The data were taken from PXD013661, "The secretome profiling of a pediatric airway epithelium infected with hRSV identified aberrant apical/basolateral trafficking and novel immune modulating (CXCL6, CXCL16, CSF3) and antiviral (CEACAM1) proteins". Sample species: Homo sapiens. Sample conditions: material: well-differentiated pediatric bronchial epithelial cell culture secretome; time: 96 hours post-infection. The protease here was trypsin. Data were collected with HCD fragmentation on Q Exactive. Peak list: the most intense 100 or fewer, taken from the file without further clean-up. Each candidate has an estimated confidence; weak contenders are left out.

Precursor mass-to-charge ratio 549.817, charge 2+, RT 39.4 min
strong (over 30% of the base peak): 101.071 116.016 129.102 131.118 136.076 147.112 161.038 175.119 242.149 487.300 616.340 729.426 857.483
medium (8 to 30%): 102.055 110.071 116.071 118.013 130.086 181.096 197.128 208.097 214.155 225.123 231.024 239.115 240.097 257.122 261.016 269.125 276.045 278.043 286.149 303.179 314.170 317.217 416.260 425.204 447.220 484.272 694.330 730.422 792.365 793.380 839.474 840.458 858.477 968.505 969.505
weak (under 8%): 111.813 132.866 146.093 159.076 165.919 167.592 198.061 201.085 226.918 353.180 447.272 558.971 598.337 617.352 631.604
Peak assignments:
857.483 y7
242.149 b2
729.426 y6
487.300 y4
175.119 y1
101.071 Q immonium
616.340 y5
286.149 y2-NH3
840.458 y7-NH3
416.260 y3
303.179 y2
225.123 b2-NH3
839.474 y7-H2O
214.155 a2
102.055 E immonium
314.170 internal LEA
968.505 y8-NH3
484.272 y8-H2O^2+
257.122 internal QQ
353.180 b3-NH3
201.085 internal EA
598.337 y5-H2O
Leading candidate: IQQLEALQR
Confidence: 99%
Mods: none; Calculated monoisotopic mass: 1097.6193 Da; Source protein: Aldehyde dehydrogenase, dimeric NADP-preferring (ALDH3A1, P30838); Protein positions: 27-35; Protein's organism: Homo sapiens; Residues whose order the peaks leave open: I1-Q2